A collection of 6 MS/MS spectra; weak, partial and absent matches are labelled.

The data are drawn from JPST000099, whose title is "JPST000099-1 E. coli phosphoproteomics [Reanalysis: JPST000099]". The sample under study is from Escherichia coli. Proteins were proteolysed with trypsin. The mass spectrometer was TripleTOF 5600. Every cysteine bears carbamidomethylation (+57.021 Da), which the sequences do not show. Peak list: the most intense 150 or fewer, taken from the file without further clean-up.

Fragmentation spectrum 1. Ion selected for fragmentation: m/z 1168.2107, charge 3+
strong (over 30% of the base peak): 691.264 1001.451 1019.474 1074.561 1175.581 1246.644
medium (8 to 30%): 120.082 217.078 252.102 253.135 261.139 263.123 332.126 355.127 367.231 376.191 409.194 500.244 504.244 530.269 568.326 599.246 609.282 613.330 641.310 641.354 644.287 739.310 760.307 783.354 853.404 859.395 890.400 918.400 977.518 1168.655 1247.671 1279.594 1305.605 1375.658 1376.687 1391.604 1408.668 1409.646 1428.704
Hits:
1. DFIQHNYTPYEGDESFLAEATPATTELWEK [probable]
Bonds covered: 11 of 29 | Neutral mass: 3501.610 Da
Fragment ions:
1074.56 → y_9
1175.58 → y_10
1001.45 → b_8-H2O
1019.47 → b_8
691.26 → PYEGDE internal
1246.64 → y_11
504.24 → b_4
918.40 → b_7
1279.59 → b_10
977.52 → y_8
1375.66 → y_12
120.08 → imm(F)
376.19 → b_3
530.27 → TELW internal
641.31 → b_5
1391.60 → b_11-NH3
1428.70 → y_13-H2O

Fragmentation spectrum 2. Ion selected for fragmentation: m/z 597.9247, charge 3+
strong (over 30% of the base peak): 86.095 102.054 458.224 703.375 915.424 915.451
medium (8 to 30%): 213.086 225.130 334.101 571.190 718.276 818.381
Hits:
1. ELGEM(ox)DDAPDENEALK [uncertain]
Neutral mass: 1790.752 Da
Fragment ions:
458.22 → y_8^2
915.45 → y_8
86.10 → imm(L/I)
102.05 → a_1
703.38 → y_6
818.38 → y_7
213.09 → PD internal

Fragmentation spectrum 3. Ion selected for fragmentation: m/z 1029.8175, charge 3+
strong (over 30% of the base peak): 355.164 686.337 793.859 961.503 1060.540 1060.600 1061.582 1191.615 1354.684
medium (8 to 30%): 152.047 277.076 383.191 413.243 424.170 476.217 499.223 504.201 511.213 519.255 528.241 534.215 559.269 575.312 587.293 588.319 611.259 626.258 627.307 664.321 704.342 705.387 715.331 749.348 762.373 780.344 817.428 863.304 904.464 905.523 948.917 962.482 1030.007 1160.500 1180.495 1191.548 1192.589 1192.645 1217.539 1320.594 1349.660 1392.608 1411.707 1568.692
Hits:
1. GIM(ox)EGEYDHLPEQAFYMVGSIEEAVEK [probable]
Bonds covered: 9 of 26 | Neutral mass: 3086.431 Da
Fragment ions:
961.50 → y_9
1354.68 → y_12
1191.62 → y_11
355.16 → PEQ internal
793.86 → b_14^2
1060.54 → y_10
686.34 → y_6-H2O
904.46 → y_8
704.34 → y_6
948.92 → b_16^2
476.22 → EQAF internal
575.31 → y_5
587.29 → y_11-H2O^2
817.43 → y_7
1568.69 → b_14-H2O

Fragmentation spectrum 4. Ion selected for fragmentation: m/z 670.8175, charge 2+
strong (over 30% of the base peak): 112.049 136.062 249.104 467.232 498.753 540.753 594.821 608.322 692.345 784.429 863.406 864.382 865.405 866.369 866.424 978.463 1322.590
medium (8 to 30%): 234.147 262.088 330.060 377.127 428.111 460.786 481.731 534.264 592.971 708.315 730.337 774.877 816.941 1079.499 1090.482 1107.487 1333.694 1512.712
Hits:
1. RTFEVTEDESK [probable]
Bonds covered: 4 of 10 | Neutral mass: 1339.620 Da
Fragment ions:
978.46 → b_8
534.26 → b_4
234.15 → y_2
708.32 → y_6
1090.48 → b_9-NH3
1107.49 → b_9

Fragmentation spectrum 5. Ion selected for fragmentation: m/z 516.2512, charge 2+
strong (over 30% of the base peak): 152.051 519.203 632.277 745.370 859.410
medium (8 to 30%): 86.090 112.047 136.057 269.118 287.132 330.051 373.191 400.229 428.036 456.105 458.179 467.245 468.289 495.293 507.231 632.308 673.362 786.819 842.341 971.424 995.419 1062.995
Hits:
1. ATNLLY(ph)TR [secure]
Bonds covered: 4 of 7 | Neutral mass: 1030.488 Da
Fragment ions:
632.28 → y_4
859.41 → y_6
519.20 → y_3
745.37 → y_5
287.13 → b_3
373.19 → y_5^2
400.23 → b_4
495.29 → b_5-H2O

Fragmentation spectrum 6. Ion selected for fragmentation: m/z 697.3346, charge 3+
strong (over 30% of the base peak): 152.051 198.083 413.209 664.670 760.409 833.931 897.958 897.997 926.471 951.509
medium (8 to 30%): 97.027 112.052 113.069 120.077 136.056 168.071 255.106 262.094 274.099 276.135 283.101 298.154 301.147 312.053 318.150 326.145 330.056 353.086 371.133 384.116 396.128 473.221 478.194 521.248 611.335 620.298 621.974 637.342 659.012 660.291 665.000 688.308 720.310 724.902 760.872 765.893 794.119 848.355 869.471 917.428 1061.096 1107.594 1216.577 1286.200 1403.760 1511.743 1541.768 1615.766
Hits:
1. S(ph)AGGAFANINRPVSGPTHEK [probable]
Bonds covered: 7 of 19 | Neutral mass: 2088.982 Da
Fragment ions:
664.67 → precursor-H3PO4^3
198.08 → b_3-H3PO4
760.41 → y_14^2
926.47 → y_18^2
413.21 → y_3
833.93 → y_15^2
897.96 → y_17^2
255.11 → b_4-H3PO4
326.15 → b_5-H3PO4
869.47 → y_16^2
473.22 → b_6-H3PO4
276.14 → GAF internal
353.09 → b_4
665.00 → precursor-H3PO4^3+i
1107.59 → y_10